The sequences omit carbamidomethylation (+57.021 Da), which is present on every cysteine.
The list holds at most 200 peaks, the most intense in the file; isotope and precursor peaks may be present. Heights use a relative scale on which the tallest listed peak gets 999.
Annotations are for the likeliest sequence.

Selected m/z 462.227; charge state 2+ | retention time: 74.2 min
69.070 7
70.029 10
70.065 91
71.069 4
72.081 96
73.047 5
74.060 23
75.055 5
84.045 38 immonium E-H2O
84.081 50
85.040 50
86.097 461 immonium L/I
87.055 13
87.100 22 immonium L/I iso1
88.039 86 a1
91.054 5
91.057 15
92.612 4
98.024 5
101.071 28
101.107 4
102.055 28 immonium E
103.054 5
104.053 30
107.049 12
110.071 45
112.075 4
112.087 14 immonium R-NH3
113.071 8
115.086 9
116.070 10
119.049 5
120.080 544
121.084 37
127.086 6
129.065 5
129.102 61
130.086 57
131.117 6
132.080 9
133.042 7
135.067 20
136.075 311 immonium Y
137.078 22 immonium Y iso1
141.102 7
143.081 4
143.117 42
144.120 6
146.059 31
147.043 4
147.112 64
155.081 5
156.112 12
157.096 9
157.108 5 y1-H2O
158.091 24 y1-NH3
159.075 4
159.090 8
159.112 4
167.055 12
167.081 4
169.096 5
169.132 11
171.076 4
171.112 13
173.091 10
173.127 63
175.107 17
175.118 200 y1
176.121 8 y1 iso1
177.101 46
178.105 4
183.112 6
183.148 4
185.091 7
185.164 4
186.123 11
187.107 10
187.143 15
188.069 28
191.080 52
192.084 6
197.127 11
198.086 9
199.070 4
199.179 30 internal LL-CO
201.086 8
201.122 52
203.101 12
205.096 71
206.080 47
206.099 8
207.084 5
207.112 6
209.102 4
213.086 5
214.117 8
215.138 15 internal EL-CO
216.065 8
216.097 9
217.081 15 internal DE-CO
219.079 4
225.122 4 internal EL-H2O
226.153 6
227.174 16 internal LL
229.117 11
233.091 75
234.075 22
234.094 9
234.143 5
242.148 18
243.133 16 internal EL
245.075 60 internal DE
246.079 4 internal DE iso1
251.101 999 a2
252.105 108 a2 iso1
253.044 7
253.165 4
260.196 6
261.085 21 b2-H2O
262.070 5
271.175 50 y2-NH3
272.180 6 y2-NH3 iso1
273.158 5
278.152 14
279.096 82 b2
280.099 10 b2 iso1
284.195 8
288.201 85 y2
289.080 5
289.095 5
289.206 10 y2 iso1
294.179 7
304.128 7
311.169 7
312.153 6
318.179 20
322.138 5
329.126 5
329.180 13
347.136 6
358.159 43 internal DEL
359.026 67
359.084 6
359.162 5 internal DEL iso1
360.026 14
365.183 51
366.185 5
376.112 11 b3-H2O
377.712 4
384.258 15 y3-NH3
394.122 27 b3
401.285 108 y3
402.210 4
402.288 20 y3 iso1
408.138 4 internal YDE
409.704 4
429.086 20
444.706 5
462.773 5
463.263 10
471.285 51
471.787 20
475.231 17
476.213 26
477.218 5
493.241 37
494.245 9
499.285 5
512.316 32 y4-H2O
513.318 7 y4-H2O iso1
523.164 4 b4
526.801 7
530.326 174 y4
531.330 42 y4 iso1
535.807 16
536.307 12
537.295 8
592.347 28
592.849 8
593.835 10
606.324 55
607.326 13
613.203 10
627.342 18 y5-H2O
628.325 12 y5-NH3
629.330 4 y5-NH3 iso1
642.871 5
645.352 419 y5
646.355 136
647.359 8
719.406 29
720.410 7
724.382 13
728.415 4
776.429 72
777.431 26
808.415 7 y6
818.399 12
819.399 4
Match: DYDELLR
Confidence: 0.99
PTMs: none; Chemical formula: C40H62N10O15; Calculated monoisotopic mass: 922.4396 Da; Intensity explained: 53%; Bond coverage: 6 of 6; Protein's organism: Sparus aurata; Observed mass: 922.439 Da; Order not shown by the fragments: none
Further peaks fit a co-eluting peptide: FGLIQSMK [z=2] - y1 (147.11); b2 (205.10); y2 (278.15); b3 (318.18); y3 (365.18); y4 (493.24); y5 (606.32); b6 (646.36); y6 (719.41); y7 (776.43)

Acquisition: The sample was taken from Sparus aurata. Sample conditions: material: skin mucus; treatment: hypoxia. enzyme=trypsin. Analysis was carried out on Q Exactive.